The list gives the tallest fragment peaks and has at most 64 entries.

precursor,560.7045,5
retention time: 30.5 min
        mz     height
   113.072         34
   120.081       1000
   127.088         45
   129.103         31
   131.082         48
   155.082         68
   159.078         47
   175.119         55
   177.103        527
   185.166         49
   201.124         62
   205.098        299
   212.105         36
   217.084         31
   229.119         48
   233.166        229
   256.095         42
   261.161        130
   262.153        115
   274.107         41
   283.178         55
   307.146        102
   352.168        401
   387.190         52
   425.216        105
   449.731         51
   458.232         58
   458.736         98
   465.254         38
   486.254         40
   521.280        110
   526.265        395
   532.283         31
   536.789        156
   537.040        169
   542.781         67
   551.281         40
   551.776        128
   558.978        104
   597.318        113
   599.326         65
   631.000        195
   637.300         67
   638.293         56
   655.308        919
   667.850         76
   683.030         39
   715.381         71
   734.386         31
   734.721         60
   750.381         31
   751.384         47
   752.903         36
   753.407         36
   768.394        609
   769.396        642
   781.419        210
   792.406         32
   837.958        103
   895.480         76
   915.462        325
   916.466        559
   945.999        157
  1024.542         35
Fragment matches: y1 at 175.119, y2 at 262.153, y9++ at 542.781, y10++ at 599.326, y11++ at 667.850, y13++ at 752.903, y14++ at 781.419, y14+++ at 521.280, y15++ at 837.958, y15+++ at 558.978, y16++ at 895.480, y16+++ at 597.318, y17++ at 945.999, y17+++ at 631.000, y19+++ at 683.030, y20+++ at 715.381, y21+++ at 734.386, b2 at 159.078, b3 at 274.107, b4 at 387.190, b5 at 486.254, b8 at 753.407, b3-H2O at 256.095, a2 at 131.082, y21+++ iso1 at 734.721
Match: GTDIVLGPGVTDLGGLHILGTERHESR
Confidence: 99%
Other possibilities: none
Mods: none
Chemical formula: C120H199N37O40
Calculated mass: 2798.4675 Da
Precursor mass error: +6.6 ppm
Measured neutral mass: 2798.486 Da
Order not fixed by the main ion series: G1-T2, G9-V10, G15-L16, L19-E25
Likely co-fragmented peptide: GFFLETYSR/2 at m/z 560.28, with b2 at 205.098, b3 at 352.168, y3 at 425.216, b4 at 465.254, y4 at 526.265, y5 at 655.308, y6 at 768.394, y7 at 915.462

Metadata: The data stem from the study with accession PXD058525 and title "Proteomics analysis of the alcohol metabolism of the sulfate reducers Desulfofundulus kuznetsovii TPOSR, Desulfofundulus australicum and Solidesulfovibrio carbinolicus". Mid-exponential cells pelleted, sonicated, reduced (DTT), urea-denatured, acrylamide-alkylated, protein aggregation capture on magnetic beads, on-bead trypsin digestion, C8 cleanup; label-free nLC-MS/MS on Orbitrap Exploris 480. Sample conditions: material: cells; genotype: wild type; treatment: electron donor: ethanol; dose: 20 mM; medium: sulfate basal medium with cobalt and vitamin B12; time: mid-exponential phase. Cleavage enzyme: trypsin. MS2 spectra: HCD, acquired on Orbitrap Exploris 480.